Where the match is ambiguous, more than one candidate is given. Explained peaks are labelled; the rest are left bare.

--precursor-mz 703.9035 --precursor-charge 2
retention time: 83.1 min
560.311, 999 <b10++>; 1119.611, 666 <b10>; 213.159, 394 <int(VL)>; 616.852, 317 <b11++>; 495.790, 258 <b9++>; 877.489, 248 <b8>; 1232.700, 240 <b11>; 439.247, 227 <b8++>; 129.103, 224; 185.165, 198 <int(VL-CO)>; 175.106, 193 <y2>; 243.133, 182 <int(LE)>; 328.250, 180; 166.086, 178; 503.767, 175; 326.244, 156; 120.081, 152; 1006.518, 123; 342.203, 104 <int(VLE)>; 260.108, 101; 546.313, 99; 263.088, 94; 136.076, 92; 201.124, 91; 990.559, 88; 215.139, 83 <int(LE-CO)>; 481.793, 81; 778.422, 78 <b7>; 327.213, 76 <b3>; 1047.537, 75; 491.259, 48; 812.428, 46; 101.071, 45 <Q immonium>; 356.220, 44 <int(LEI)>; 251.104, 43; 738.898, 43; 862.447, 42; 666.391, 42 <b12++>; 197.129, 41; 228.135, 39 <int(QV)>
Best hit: IGRPPEQVLEIVG (99%)
Mods: none
Monoisotopic mass: 1405.7929 Da
Mass error: -0.3 ppm
Bonds covered: 7 of 12
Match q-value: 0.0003
Source protein: Uncharacterized protein YfgD (yfgD, P76569)
Organism: Escherichia coli
Residues whose order the peaks leave open: I1-R3, P4-Q7

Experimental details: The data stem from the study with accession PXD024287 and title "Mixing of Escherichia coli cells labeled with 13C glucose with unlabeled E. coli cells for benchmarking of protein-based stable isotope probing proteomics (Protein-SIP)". The sample derives from Escherichia coli. Sample conditions: strain: K-12; material: cell pellet; medium: M9 minimal medium with glucose. Peptides were generated by digestion with trypsin. Acquisition details: instrument Q Exactive Plus, fragmentation HCD.